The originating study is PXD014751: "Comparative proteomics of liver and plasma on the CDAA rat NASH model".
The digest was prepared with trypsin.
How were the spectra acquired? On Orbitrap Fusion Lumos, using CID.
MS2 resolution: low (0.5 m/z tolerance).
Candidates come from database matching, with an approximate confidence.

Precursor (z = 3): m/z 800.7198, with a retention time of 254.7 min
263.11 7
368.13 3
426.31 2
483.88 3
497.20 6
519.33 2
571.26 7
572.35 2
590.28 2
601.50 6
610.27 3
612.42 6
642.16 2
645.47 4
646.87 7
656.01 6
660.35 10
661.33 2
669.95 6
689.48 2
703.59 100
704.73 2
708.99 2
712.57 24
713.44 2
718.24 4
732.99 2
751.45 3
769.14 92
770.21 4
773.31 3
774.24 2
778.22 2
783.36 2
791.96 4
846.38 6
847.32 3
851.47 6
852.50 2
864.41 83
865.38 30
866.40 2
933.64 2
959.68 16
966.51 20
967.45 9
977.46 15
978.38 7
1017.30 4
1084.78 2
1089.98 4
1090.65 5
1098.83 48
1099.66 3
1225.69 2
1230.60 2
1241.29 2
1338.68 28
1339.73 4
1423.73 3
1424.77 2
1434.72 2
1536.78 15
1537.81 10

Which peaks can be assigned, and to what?
368.13: y2
864.41: y7
977.46: y8
1090.65: y9
1434.72: y12
519.33: b3
590.28: b4
851.47: b6
966.51: b7
612.42: b9^2
656.01: b10^2
1423.73: b11
712.57: b11^2
1536.78: b12
769.14: b12^2
959.68: b16^2
1098.83: b18^2
846.38: y7-18
660.35: y11-18^2
646.87: b10-18^2
703.59: b11-18^2
852.50: b6 13C
865.38: y7 13C
967.45: b7 13C
978.38: y8 13C
1424.77: b11 13C
1537.81: b12 13C

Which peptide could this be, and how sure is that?
(tmt)-AAFANFDPC(cam)SLLPGNLDYW (confidence 99%)

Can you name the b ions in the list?
b3, b4, b6, b7, b9, b10, b11, b12, b16 and b18.

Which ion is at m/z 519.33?
m/z 519.33 is assigned as b3, that is, the first 3 residues (AAF), charge 1+.